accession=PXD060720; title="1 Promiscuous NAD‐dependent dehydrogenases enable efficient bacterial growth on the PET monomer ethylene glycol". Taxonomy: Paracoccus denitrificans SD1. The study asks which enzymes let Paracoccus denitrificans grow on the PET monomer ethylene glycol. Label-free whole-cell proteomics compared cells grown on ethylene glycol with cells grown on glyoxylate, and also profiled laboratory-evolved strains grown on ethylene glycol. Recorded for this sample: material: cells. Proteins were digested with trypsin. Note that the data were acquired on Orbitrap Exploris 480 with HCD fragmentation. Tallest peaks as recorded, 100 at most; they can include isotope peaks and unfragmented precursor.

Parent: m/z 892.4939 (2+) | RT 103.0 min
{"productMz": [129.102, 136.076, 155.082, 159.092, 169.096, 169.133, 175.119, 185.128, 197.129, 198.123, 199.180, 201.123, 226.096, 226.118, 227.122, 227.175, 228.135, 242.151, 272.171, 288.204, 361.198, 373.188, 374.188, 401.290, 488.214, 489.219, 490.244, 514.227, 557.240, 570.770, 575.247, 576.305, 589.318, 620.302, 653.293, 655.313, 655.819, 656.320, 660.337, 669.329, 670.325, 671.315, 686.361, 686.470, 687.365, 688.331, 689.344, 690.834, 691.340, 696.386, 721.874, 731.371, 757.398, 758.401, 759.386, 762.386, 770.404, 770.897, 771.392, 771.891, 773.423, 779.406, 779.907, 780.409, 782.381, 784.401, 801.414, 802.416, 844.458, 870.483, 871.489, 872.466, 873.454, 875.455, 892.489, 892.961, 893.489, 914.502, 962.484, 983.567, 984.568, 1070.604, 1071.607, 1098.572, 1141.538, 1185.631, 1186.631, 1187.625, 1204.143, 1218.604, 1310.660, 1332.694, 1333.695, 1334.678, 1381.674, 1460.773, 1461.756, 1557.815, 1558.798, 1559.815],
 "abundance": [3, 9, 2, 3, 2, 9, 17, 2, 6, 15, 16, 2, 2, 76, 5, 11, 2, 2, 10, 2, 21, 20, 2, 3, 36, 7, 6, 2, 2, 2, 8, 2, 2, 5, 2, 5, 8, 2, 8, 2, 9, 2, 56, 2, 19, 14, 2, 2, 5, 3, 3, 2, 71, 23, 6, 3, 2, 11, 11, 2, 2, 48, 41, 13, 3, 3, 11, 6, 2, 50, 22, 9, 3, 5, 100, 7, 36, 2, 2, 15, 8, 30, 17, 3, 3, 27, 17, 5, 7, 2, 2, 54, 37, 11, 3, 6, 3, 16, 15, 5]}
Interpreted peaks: y1 175.119; y2 361.198; y3 490.244; y5 686.361; y6 757.398; y7 870.483; y8 983.567; y9 1070.604; y10 1185.631; y11 1332.694; y13 1557.815; y13²⁺ 779.406; b2 227.175; b7 801.414; b8 914.502; y5-NH3 669.329; y12-H2O²⁺ 721.874; y13-H2O²⁺ 770.404; y13-NH3²⁺ 770.897; a2 199.180; a7 773.423; prec²⁺ 892.489; internal AP 169.096; internal PV-CO 169.133; internal IA 185.128; internal PV 197.129; internal PQ-CO 198.123; internal SL 201.123; internal PQ 226.118; internal PQF 373.188; internal PQFD 488.214; internal PQFDS 575.247; internal PQFDSL 688.331; Imm-W 159.092; internal PQ+i 227.122; internal PQF+i 374.188; internal PQFD+i 489.219; y5+i 687.365; y6+i 758.401; y13-NH3²⁺+i 771.392; y13-NH3²⁺+2i 771.891; y13²⁺+i 779.907; y13²⁺+2i 780.409; b7+i 802.416; y7+i 871.489; y8+i 984.568; y9+i 1071.607; y10+i 1186.631; y10+2i 1187.625; y11+i 1333.695
Ranked matches:
1. ILPQFDSLIAPVEWR (prob. 99%)
Elemental formula: C85H130N20O22 | Monoisotopic mass: 1782.9669 Da | Error: +3.6 ppm | Bonds covered: 11 of 14 | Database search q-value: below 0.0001 | Protein match: Phospholipid/glycerol acyltransferase (Pden_4054, A1B9C6) | Location: 136-150 | Taxon: Paracoccus denitrificans | Order not shown by the fragments: P3-Q4, P11-V12